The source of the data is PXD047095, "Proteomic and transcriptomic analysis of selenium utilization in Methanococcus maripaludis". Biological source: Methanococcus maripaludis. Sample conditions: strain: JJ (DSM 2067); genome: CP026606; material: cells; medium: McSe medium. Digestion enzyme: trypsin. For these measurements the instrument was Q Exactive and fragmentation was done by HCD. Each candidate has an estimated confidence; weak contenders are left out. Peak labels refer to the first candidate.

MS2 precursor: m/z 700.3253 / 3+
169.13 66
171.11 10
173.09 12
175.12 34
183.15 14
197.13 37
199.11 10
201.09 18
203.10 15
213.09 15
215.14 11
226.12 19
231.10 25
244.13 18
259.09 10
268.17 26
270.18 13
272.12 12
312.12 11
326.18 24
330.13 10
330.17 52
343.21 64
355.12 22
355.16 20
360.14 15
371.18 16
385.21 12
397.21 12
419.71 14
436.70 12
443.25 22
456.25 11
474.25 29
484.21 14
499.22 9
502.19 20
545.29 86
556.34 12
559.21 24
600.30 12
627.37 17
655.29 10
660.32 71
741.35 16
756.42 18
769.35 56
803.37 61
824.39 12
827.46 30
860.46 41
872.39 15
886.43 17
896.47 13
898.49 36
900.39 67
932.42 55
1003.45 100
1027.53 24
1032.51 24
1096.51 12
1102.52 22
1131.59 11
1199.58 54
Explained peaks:
y1 +R	175.12
y3 +PA	343.21
y4 +M	474.25
y5 +A	545.29
y6 +D	660.32
y7 +E[+14.0157]	803.37
y8 +E	932.42
y9 +A	1003.45
y10 +V	1102.52
y11 +P	1199.58
y11(2+)	600.30
b3 +GC[+57.0215]H	355.12
b4 +F	502.19
b5 +G	559.21
b7 +PI	769.35
b8 +M	900.39
b9(2+) +P	499.22
b10 +V	1096.51
y3-NH3	326.18
a7	741.35
a8	872.39
int PV-CO	169.13
int VA	171.11
int AE-CO	173.09
int PV	197.13
int AE	201.09
int E[+14.0157]D-CO	231.10
int E[+14.0157]D	259.09
int GPI	268.17
int E[+14.0157]DA-H2O	312.12
int E[+14.0157]DA	330.13
int PVAE	397.21
int PVAEE[+14.0157]D	655.29
Sequences that fit: {"GC[+57.0215]HFGPIMPVAEE[+14.0157]DAMPAR": "90%"}
Modified residues: carbamidomethylation on C2 and methylation on E13
Calculated monoisotopic mass: 2097.9434 Da
Error: +5.1 ppm
Explained intensity: 66%
Backbone bonds with an ion: 14 of 18
Protein: Fructose-1,6-bisphosphate aldolase/phosphatase (fbp, A0A2L1C9W3)
Location: 267-285
Protein's organism: Methanococcus maripaludis
Measured neutral mass: 2097.954 Da
Stretches of unproven order: G1-H3, P6-I7, P17-A18